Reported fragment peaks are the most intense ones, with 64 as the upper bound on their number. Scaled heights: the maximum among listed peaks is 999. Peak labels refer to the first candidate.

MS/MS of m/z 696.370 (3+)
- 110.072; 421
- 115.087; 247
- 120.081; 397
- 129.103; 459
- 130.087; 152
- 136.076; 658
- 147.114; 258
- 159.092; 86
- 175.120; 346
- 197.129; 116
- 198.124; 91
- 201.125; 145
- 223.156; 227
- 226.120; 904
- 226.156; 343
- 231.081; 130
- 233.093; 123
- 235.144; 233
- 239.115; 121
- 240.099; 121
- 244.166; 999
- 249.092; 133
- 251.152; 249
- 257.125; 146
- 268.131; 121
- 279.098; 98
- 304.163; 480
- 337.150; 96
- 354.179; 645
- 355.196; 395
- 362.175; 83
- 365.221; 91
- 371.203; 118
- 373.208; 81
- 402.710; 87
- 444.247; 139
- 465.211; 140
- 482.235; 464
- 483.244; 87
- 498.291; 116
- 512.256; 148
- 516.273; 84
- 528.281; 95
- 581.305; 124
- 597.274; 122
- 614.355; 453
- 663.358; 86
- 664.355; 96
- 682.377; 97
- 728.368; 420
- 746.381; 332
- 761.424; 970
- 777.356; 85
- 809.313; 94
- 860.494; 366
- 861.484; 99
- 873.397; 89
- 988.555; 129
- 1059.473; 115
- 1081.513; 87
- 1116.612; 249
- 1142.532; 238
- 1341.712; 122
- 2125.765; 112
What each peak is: 244.166 -> y2+; 761.424 -> y7+; 354.179 -> internal PQQ; 482.235 -> internal PQQQ; 129.103 -> y1-H2O+; 614.355 -> y6+; 728.368 -> b7-H2O+; 120.081 -> F immonium; 355.196 -> y3-H2O+; 860.494 -> y8+; 226.156 -> y2-H2O+; 746.381 -> b7+; 147.114 -> y1+; 1116.612 -> y10+; 130.087 -> y1-NH3+; 444.247 -> y4+; 988.555 -> y9+; 581.305 -> internal PQQQV; 1341.712 -> y12+; 197.129 -> b2-H2O+; 682.377 -> b7-CH4SO+; 362.175 -> b3+; 373.208 -> y3+
Potential peptides:
1) ITM(ox)PTSVPQQQVFGLAEPK (prob. 99%)
Elemental formula: C93H151N23O29S | Theoretical neutral mass: 2086.0769 Da | Intensity explained: 51% | Protein match: Spermatogenesis-associated protein 13 (SPATA13, Q96N96) | Neutral mass: 2086.088 Da | Residues whose order the peaks leave open: I1-M3, P4-V7, P8-Q9, G14-L15

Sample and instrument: The sample was prepared from Homo sapiens. MS2 fragmentation method: HCD.